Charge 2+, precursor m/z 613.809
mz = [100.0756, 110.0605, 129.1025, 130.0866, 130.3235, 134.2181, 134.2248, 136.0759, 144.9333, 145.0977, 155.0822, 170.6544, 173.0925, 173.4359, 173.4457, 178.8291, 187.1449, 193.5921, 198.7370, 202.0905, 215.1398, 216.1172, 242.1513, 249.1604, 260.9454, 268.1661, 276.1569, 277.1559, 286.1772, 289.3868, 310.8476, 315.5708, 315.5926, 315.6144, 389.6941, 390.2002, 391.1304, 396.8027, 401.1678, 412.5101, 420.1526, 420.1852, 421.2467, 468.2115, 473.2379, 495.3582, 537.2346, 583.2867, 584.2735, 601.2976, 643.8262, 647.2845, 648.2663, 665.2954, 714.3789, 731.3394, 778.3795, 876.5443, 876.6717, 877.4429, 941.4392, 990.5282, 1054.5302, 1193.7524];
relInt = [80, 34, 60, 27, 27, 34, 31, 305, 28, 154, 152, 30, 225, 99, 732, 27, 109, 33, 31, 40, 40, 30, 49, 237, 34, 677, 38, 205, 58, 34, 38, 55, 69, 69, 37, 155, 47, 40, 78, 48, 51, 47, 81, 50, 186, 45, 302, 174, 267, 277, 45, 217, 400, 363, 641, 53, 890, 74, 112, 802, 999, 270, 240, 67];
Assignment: ATLYIQM[+15.9949]NEK (near certain, 99%)
Elemental formula: C53H87N13O18S; Theoretical neutral mass: 1225.6013 Da; Bonds covered: 7 of 9; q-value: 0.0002
Peak labels: y1-H2O = 129.1025; y1-NH3 = 130.0866; imm Y = 136.0759; a2 = 145.0977; b2-H2O = 155.0822; b2 = 173.0925; int(TL-CO) = 187.1449; int(TL) = 215.1398; int(IQ) = 242.1513; int(LY-CO) = 249.1604; b3-H2O = 268.1661; y2 = 276.1569; int(LY) = 277.1559; b3 = 286.1772; y6^2+ = 389.6941; y3 = 390.2002; int(M[+15.9949]NE) = 391.1304; y4-CH4SO = 473.2379; y4 = 537.2346; y5-CH4SO = 601.2976; y5-H2O = 647.2845; y5-NH3 = 648.2663; y5 = 665.2954; y6-CH4SO = 714.3789; y6 = 778.3795; y7-CH4SO = 877.4429; y7 = 941.4392; y8-CH4SO = 990.5282; y8 = 1054.5302

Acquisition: The origin of the sample is Homo sapiens. Protease digestion: not performed. Measurements were performed with Orbitrap Fusion as the instrument.